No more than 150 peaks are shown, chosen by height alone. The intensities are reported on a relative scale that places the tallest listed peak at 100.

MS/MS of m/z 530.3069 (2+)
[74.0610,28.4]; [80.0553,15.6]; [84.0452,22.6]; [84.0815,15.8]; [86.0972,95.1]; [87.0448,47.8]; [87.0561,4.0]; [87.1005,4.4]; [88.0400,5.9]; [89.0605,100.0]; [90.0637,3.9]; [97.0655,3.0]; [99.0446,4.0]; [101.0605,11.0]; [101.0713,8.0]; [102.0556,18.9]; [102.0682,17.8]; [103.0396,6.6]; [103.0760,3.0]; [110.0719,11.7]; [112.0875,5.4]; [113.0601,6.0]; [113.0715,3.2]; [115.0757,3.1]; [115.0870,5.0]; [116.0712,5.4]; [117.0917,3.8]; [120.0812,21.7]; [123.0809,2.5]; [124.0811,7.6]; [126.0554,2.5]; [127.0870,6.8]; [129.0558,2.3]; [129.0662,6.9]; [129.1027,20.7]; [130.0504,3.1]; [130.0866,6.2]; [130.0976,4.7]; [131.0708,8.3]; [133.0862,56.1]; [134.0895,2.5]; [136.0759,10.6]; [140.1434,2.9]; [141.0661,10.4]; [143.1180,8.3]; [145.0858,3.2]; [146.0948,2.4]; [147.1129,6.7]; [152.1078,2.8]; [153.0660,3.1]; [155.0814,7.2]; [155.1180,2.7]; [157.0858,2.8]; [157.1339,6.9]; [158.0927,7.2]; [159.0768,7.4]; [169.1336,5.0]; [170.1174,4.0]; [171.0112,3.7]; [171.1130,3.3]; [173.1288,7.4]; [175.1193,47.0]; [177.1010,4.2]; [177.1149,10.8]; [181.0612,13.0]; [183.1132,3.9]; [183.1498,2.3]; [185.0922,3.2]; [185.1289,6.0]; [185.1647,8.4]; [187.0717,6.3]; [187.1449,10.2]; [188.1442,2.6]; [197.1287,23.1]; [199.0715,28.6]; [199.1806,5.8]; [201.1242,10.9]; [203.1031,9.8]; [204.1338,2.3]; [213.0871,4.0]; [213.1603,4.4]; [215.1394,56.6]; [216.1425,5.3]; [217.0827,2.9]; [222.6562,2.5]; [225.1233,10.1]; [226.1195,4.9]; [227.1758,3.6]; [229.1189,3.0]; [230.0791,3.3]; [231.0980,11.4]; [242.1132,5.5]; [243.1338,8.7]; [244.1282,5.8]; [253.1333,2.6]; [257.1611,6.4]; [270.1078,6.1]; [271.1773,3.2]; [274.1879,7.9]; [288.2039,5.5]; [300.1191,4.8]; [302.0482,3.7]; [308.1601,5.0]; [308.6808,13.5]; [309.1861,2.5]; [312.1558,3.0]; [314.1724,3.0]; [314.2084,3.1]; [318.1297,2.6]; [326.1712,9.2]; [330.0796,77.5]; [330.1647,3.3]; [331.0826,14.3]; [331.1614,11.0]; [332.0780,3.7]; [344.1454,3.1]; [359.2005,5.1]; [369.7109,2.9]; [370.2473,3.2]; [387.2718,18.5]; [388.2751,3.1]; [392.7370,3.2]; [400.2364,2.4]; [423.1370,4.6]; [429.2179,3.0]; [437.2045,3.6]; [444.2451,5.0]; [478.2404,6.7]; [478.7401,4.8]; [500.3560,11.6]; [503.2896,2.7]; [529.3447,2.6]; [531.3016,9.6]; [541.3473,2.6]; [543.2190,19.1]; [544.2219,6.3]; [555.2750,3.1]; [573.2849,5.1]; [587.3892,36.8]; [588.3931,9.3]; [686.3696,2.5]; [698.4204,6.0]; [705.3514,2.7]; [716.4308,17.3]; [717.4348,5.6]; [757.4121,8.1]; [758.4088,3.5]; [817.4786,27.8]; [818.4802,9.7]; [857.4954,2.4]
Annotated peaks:
y1 175.1193
y2 274.1879
y3 387.2718
y4 500.3560
y5 587.3892
y6 716.4308
y7 817.4786
b2 243.1338
y1-NH3 158.0927
y2-NH3 257.1611
y3-NH3 370.2473
y6-H2O 698.4204
y7-H2O++ 400.2364
b2-H2O 225.1233
b3-H2O 326.1712
a1 102.0556
a2 215.1394
internal TES-H2O 300.1191
internal ESI-H2O 312.1558
internal SIL 314.2084
internal TES 318.1297
internal ESI 330.1647
imm. T 74.0610
imm. E-H2O 84.0452
imm. L/I 86.0972
imm. R-NH3 112.0875
imm. L/I iso1 87.1005
a2 iso1 216.1425
y3 iso1 388.2751
y5 iso1 588.3931
y6 iso1 717.4348
y7 iso1 818.4802
Peptide: ELTESILVR (high)
Mass error: +2.0 ppm; Intensity explained: 33%; Bond coverage: 7 of 8; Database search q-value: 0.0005; From protein: Fatty acid synthase (MSMEI_4637, I7GCU8); Position in protein: 324-332; Taxon: Mycolicibacterium smegmatis; Order not fixed by the main ion series: E1-L2

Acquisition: The sample originates from Mycolicibacterium smegmatis MC2 155. The sample: strain: MC2155; treatment: anti-FLAG co-immunoprecipitation. The protease here was trypsin. For these measurements the instrument was Q Exactive.